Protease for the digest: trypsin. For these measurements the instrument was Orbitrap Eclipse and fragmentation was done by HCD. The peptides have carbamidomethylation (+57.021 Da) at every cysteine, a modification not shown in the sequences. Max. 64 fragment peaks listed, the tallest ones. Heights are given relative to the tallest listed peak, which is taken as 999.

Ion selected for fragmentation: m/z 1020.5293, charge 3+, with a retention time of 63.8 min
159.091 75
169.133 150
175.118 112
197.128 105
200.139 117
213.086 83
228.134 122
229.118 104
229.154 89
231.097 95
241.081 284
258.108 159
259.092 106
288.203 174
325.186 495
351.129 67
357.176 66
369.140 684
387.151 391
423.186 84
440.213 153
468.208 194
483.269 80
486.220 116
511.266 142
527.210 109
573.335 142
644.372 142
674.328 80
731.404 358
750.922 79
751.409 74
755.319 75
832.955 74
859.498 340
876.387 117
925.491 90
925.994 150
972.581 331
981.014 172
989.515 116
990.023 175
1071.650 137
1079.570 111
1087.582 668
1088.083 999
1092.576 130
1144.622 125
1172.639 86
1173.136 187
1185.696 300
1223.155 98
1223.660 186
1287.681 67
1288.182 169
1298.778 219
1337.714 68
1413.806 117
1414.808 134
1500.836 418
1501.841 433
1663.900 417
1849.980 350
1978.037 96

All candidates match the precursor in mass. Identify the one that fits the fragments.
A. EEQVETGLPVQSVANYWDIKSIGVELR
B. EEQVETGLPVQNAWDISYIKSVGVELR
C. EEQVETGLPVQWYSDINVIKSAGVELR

The answer is C.

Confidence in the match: 0.99
Peak identities: 159.091: Imm-W | 169.133: internal-PV-CO | 175.118: y1 | 197.128: internal-PV | 200.139: internal-QV-CO | 228.134: internal-QV | 229.118: internal-VE | 231.097: a2 | 241.081: b2-H2O | 258.108: internal-EQ | 259.092: b2 | 288.203: y2 | 325.186: internal-PVQ | 357.176: internal-EQV | 369.140: b3-H2O | 387.151: b3 | 468.208: b4-H2O | 486.220: b4 | 511.266: internal-PVQW | 573.335: y5 | 644.372: y6 | 674.328: internal-PVQWY | 731.404: y7 | 750.922: y14^2 | 755.319: b7-H2O | 859.498: y8 | 925.491: y16^2 | 925.994: y16^2 iso1 | 972.581: y9 | 981.014: y17-NH3^2 | 989.515: y17^2 | 990.023: y17^2 iso1 | 1071.650: y10 | 1087.582: y19^2 | 1088.083: y19^2 iso1 | 1172.639: y21^2 | 1173.136: y21^2 iso1 | 1185.696: y11 | 1223.155: y22^2 | 1223.660: y22^2 iso1 | 1287.681: y23^2 | 1288.182: y23^2 iso1 | 1298.778: y12 | 1413.806: y13 | 1414.808: y13 iso1 | 1500.836: y14 | 1501.841: y14 iso1 | 1663.900: y15 | 1849.980: y16 | 1978.037: y17